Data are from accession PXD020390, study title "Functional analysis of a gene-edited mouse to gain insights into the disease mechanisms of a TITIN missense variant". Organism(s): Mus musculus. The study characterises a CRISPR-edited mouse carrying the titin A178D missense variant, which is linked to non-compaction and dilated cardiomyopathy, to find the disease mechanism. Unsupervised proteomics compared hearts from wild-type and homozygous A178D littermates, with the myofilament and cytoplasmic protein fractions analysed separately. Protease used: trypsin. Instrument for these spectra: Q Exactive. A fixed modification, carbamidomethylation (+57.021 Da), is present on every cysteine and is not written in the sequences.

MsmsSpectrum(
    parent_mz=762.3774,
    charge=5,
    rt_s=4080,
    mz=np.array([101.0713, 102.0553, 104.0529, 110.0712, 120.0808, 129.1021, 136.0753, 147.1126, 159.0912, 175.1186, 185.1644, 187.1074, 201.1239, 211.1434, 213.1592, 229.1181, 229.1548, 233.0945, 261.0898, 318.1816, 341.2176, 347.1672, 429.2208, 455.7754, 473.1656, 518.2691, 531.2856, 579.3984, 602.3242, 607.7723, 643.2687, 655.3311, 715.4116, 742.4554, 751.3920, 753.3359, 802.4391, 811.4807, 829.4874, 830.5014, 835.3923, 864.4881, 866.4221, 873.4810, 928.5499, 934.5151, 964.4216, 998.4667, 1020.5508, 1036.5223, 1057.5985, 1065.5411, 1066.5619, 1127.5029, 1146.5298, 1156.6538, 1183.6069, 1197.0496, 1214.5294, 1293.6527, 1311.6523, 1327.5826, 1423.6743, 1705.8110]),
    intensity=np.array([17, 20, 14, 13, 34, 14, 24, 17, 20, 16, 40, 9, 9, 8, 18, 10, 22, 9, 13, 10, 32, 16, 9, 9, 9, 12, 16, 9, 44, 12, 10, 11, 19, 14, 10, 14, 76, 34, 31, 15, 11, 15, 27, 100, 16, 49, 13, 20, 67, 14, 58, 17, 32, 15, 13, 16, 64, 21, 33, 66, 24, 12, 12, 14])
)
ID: LVRPLYSVEVMETETARFETEISEDDIHANWK
Confidence: 90%
Runners-up: n/a
Molecular formula: C168H259N43O56S
Monoisotopic mass: 3806.8462 Da
Precursor mass error: +1.2 ppm
Bonds covered: 13 of 31
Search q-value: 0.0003
Protein's organism: Mus musculus
Order not shown by the fragments: L1-V2, R3-L5, M11-I22, D25-I27, A29-W31
Assigned peaks: 1057.5985: b9 | 185.1644: a2 | 120.0808: imm. F | 811.4807: b7-H2O | 1214.5294: y10 | 829.4874: b7 | 866.4221: y7-NH3 | 136.0753: imm. Y | 998.4667: y8 | 102.0553: imm. E | 159.0912: imm. W | 213.1592: b2 | 147.1126: y1 | 928.5499: b8 | 1156.6538: b10 | 1127.5029: y9 | 129.1021: y1-H2O | 742.4554: b6 | 104.0529: imm. M | 110.0712: imm. H | 518.2691: y4 | 607.7723: y10 2+ | 655.3311: y5 | 751.3920: y6-NH3 | 579.3984: b5 | 455.7754: b8-H2O 2+ | 429.2208: y3-H2O